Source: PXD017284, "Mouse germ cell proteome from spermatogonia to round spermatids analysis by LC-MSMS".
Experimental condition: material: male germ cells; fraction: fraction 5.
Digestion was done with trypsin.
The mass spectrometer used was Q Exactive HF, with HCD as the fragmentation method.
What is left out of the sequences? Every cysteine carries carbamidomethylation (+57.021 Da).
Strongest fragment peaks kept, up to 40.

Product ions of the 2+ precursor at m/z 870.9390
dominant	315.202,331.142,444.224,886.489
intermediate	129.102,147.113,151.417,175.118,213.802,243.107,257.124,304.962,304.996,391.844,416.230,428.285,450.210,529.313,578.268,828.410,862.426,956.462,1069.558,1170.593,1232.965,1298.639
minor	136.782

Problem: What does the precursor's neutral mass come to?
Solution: A neutral mass of 1739.863 Da follows from (m/z − 1.00728) × 2.

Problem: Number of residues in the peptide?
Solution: 15 residues.

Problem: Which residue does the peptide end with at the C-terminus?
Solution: R = arginine.

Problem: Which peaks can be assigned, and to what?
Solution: y1 = 175.118 | y4 = 450.210 | y5 = 578.268 | y7 = 828.410 | y8 = 956.462 | y9 = 1069.558 | y10 = 1170.593 | y11 = 1298.639 | precursor-NH3++ = 862.426

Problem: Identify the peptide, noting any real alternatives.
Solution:
#1 ISNQQTLQHLQGMSR (99%)

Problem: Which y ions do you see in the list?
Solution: y1, y4, y5, y7, y8, y9, y10 and y11.

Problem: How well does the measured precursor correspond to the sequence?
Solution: By calculation the m/z is 870.9441, which means an error of -5.9 ppm.

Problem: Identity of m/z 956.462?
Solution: The peak at m/z 956.462 comes from y8, that is, the last 8 residues (QHLQGMSR), charge 1+.